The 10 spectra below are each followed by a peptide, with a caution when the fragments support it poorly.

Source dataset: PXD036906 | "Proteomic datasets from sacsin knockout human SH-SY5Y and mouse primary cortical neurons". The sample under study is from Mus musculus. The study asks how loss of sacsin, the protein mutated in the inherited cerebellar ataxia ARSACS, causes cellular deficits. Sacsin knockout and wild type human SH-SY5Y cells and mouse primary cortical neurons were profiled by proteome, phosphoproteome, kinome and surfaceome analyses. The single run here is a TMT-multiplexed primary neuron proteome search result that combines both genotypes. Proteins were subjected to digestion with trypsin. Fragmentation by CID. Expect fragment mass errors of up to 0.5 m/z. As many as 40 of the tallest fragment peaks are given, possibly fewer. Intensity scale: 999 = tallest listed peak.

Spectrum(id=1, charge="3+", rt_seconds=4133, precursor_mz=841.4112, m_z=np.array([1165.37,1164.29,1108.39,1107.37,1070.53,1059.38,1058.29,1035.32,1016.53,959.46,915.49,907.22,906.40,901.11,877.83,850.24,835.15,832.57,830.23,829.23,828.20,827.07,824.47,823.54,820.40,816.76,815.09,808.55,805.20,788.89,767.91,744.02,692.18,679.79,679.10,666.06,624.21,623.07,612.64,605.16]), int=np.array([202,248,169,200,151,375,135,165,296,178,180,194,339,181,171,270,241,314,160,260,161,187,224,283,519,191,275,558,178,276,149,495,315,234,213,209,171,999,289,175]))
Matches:
- (+229.16)-NSTPFMAEHLEETLSAASSNR with an M+1 precursor (confidence 90%)
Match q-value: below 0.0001
Order not fixed by the main ion series: N1-E8, A16-R21
What each peak is:
- 605.16: y6
- 623.07: b9++
- 679.10: b10++
- 692.18: y7
- 744.02: b11++
- 805.20: y8
- 808.55: b12++
- 835.15: precursor-H2O+++
- 906.40: y9
- 915.49: b14++
- 1035.32: y10
- 1107.37: b8
- 1108.39: b8 13C
- 1164.29: y11
- 1165.37: y11 13C

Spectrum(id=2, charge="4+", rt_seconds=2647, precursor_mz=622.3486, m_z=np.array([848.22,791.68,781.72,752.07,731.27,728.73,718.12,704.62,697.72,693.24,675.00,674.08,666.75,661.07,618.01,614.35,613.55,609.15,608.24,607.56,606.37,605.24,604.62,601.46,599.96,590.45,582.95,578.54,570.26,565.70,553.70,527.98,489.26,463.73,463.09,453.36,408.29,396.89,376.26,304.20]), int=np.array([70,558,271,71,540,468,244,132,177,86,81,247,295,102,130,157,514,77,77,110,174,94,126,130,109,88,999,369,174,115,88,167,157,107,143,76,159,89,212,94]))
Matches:
- ASHTAPQVLFSHREPPLELK(+229.16) (confidence 99%)
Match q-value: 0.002
Order not fixed by the main ion series: A1-Q7, H12-P16, L17-E18
What each peak is:
- 376.26: y1
- 396.89: b8++ or b4
- 453.36: b9++
- 489.26: y2
- 527.98: y7++ or y11+++
- 570.26: b11++
- 693.24: b7
- 718.12: y10++
- 731.27: y4
- 791.68: y11++
- 848.22: y12++

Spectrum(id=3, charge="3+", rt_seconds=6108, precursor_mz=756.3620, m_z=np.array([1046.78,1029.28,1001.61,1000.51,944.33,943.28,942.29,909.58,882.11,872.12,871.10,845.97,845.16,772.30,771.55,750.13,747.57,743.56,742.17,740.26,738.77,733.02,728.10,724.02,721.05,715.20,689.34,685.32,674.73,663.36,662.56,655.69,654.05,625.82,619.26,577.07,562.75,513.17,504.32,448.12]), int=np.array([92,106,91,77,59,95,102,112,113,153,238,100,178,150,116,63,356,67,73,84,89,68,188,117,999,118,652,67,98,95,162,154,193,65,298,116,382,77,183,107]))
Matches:
- (+229.16)-SSSSEC(+57.02)SAVISAFFEC(+57.02)LR with an M+1 precursor (confidence 90%)
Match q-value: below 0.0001
Order not fixed by the main ion series: S1-A8, C16-L17
What each peak is:
- 448.12: y3
- 513.17: b8++
- 562.75: b9++
- 577.07: y4
- 619.26: b10++
- 662.56: b11++
- 689.34: b12-H2O++
- 724.02: y5
- 750.13: precursor-H2O+++
- 845.16: b14++ or y14++
- 871.10: y6
- 872.12: y6 13C
- 942.29: y7
- 1029.28: y8
- 1046.78: b17++

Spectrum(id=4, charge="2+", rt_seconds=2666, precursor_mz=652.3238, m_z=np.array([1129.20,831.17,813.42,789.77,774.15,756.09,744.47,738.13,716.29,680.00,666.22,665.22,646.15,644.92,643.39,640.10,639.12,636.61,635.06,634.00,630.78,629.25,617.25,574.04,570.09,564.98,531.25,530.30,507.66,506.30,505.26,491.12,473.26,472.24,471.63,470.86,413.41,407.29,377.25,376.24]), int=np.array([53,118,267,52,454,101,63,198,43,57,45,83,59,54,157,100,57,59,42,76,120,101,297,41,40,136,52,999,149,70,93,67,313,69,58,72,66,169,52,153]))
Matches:
- EMDDPSVGPK(+229.16) (confidence 99%)
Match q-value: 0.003
Order not fixed by the main ion series: E1-D4
What each peak is:
- 376.24: y1
- 377.25: y1 13C
- 407.29: y6++
- 473.26: y2
- 491.12: b4
- 530.30: y3
- 531.25: y3 13C
- 570.09: b5-H2O
- 629.25: y4
- 643.39: precursor-H2O++
- 716.29: y5
- 774.15: b7
- 813.42: y6
- 831.17: b8

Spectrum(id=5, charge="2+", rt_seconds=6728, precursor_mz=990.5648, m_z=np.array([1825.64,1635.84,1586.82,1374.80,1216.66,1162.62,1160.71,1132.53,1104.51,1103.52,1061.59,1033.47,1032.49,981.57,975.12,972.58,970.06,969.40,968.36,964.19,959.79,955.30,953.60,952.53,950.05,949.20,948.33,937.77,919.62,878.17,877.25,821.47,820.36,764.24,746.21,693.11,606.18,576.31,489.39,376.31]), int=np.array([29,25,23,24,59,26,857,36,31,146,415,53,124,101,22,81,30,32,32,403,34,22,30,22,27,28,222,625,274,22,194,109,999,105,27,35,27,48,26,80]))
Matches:
- (+229.16)-DC(+57.02)TSALALVPFSIK(+229.16) (confidence 99%)
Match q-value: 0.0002
Order not fixed by the main ion series: C2-T3, P10-F11
What each peak is:
- 376.31: y1
- 489.39: y2
- 576.31: y3
- 606.18: b3
- 693.11: b4
- 746.21: b5-H2O
- 764.24: b5
- 820.36: y5
- 821.47: y5 13C
- 877.25: b6
- 878.17: b6 13C
- 919.62: y6
- 948.33: b7
- 949.20: b7 13C
- 981.57: precursor-H2O++
- 1032.49: y7
- 1061.59: b8
- 1103.52: y8
- 1104.51: y8 13C
- 1132.53: a9
- 1160.71: b9
- 1216.66: y9
- 1374.80: y11
- 1586.82: b13-H2O
- 1635.84: y13

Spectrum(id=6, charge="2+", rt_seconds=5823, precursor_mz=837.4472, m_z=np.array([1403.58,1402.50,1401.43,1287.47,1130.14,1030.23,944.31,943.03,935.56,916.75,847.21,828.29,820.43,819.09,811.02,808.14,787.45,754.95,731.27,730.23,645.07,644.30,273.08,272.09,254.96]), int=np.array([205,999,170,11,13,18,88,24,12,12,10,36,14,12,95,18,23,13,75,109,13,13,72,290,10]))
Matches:
- (+229.16)-SNLADWLGSLDPR with an M+1 precursor (confidence 60%)
What each peak is:
- 272.09: y2
- 730.23: b5
- 1401.43: b11

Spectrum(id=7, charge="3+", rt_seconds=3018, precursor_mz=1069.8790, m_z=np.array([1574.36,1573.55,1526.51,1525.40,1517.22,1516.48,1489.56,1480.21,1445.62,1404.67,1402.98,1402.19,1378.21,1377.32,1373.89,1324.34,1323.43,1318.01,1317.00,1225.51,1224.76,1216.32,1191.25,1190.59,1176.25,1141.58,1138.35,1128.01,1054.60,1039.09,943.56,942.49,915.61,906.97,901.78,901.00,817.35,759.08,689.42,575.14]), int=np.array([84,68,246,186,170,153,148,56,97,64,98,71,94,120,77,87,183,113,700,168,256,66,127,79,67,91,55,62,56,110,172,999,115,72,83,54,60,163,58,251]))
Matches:
- (+229.16)-SSGNPSPPALGEGPRPVPPPC(+57.02)VPSGGGAPER with an M+1 precursor (confidence 90%)
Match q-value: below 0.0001
Order not fixed by the main ion series: P5-S6, A9-E12, G13-R15, P16-V17, P18-V22, P23-E30
What each peak is:
- 575.14: b4
- 689.42: y14++
- 759.08: b6
- 817.35: b15++
- 915.61: b17++
- 942.49: y19++
- 1128.01: y23++
- 1190.59: b22++
- 1224.76: y25++
- 1317.00: y27++
- 1323.43: b12
- 1324.34: b12 13C
- 1373.89: y28++
- 1377.32: y14
- 1378.21: y14 13C
- 1402.19: y29++
- 1445.62: y30++
- 1517.22: b30++
- 1573.55: y16

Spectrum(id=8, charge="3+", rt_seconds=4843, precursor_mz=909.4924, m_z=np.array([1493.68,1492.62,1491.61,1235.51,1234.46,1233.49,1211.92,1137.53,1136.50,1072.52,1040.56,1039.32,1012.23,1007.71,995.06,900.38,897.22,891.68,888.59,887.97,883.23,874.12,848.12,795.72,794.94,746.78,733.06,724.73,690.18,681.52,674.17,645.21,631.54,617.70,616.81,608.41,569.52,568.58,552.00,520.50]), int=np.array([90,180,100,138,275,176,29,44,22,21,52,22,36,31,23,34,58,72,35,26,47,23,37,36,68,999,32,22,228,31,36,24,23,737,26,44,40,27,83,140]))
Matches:
- (+229.16)-RDSSALQDLYIPPPPAEPYIPR with an M+2 precursor (confidence 90%)
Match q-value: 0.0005
Order not fixed by the main ion series: R1-D8, L9-Y10, P14-E17, P18-R22
What each peak is:
- 520.50: y9++
- 552.00: b8++
- 617.70: y11++
- 645.21: y5
- 690.18: b10++
- 746.78: b11++
- 794.94: b12++
- 1039.32: y9
- 1040.56: b17++
- 1136.50: y10
- 1233.49: y11
- 1491.61: b11
- 1492.62: y13-NH3
- 1493.68: y13-NH3 13C

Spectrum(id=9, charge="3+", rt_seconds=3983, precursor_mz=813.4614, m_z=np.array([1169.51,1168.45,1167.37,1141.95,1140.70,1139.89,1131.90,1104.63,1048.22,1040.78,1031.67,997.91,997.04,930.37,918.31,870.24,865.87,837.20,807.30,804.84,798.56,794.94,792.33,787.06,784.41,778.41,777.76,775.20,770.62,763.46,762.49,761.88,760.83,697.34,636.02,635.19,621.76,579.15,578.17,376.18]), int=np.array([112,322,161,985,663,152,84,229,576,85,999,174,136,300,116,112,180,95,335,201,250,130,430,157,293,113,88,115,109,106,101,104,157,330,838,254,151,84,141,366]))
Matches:
- (+229.16)-ITGTYFK(+229.16)PSLYESDK(+229.16) with an M+2 precursor (confidence 99%)
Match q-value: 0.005
Order not fixed by the main ion series: I1-T2, G3-T4, Y5-K7, P8-L10, S13-D14
What each peak is:
- 376.18: y1
- 578.17: y3
- 635.19: b7++
- 784.41: b10++
- 865.87: b11++
- 870.24: y5
- 918.31: y11++
- 930.37: b12++
- 997.04: y13++
- 1167.37: y8

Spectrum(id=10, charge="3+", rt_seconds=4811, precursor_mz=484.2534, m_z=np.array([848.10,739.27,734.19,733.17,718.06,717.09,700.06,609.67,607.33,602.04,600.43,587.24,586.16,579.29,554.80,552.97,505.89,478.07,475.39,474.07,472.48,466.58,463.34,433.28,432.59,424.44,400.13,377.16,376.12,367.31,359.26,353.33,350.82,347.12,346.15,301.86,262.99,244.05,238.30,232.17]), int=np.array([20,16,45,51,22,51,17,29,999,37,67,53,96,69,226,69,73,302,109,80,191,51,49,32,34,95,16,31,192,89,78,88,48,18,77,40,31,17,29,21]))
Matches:
- (+229.16)-VAWFDQQNGR with an M+1 precursor (confidence 99%)
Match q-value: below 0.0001
Order not fixed by the main ion series: V1-A2, G9-R10
What each peak is:
- 232.17: y2
- 346.15: y3
- 359.26: y6++
- 367.31: b4++
- 400.13: b2
- 424.44: b5++
- 432.59: y7++
- 474.07: y4
- 478.07: precursor-H2O+++
- 586.16: b3
- 602.04: y5
- 609.67: b8++
- 717.09: y6
- 718.06: y6 13C
- 733.17: b4